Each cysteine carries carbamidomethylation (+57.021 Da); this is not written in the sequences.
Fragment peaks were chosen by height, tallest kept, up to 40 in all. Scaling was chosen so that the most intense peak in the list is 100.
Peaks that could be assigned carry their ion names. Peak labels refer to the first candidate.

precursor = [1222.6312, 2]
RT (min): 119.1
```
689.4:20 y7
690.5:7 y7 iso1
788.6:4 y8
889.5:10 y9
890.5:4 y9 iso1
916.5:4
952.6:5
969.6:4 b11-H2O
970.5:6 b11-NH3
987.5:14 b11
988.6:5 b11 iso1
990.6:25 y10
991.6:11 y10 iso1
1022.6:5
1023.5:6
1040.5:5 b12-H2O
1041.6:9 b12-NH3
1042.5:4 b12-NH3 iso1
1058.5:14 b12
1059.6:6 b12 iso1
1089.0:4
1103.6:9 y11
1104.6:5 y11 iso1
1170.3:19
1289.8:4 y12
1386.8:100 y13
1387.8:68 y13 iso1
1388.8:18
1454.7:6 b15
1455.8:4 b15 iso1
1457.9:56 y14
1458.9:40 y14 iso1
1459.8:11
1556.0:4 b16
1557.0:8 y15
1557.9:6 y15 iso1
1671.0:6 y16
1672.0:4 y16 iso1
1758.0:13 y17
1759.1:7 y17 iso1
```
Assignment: AGPSSSSLSNVAPWITTVGAGTLDR
Probability: 99%
Elemental formula: C105H170N30O37
Theoretical neutral mass: 2443.2343 Da
Precursor mass error: +5.5 ppm
Peptide ends: one end was not made by the enzyme
Order taken from the database: A1-L8, G19-R25

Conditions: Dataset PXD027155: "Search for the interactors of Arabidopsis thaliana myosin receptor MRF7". The sample under study is from Arabidopsis thaliana. The sample: strain: Col-0; material: whole seedlings; genotype: overexpression of GFP-MRF7; treatment: GFP-Trap pull-down; time: 2 weeks; medium: half-strength MS agar; extract: GFP-Trap co-immunoprecipitate, in-gel trypsin digest. Proteins were subjected to digestion with trypsin. Data were collected with CID fragmentation on LTQ Orbitrap Velos. Fragment tolerance: 0.5 m/z.